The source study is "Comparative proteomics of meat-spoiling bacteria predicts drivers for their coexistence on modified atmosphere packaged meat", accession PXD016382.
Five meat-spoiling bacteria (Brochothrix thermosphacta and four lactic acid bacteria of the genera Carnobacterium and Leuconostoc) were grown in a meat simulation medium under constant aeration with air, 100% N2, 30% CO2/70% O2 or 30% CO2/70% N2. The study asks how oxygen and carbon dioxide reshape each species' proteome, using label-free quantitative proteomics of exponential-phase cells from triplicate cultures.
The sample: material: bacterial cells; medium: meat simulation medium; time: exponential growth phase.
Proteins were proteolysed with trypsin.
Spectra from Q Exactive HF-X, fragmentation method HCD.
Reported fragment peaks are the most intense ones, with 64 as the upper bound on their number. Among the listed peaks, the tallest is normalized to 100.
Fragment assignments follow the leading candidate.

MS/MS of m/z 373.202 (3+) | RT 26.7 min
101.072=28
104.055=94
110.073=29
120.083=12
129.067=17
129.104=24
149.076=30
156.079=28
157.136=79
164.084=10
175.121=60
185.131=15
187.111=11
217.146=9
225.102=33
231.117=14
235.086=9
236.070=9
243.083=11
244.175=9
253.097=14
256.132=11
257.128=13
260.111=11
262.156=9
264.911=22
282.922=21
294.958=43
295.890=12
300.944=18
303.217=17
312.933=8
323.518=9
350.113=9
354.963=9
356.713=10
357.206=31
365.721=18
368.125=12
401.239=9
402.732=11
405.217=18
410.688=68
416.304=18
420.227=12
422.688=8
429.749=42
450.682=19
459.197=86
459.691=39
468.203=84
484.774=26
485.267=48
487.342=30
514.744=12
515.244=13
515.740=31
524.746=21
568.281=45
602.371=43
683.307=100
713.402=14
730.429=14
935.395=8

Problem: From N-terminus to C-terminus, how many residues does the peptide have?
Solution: 10 amino acid residues.

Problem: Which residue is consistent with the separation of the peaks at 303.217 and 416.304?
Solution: The gap comes to 113.087. The residue that fits is leucine or isoleucine (L/I), residue mass 113.084.

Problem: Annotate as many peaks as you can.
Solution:
175.121: y1
303.217: y2
416.304: y3
487.342: y4
244.175: y4++
602.371: y5
730.429: y6
365.721: y6++
401.239: y7++
429.749: y8++
260.111: b2
713.402: y6-NH3
356.713: y6-H2O++
357.206: y6-NH3++
484.774: y9-H2O++
485.267: y9-NH3++
243.083: b2-NH3
257.128: int(QGA)
101.072: imm(Q)
104.055: imm(M)

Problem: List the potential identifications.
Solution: MQGAQDALKR
P(correct): 99%

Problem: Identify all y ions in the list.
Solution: y1, y2, y3, y4, y5, y6, y7 and y8.

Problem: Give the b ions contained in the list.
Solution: b2.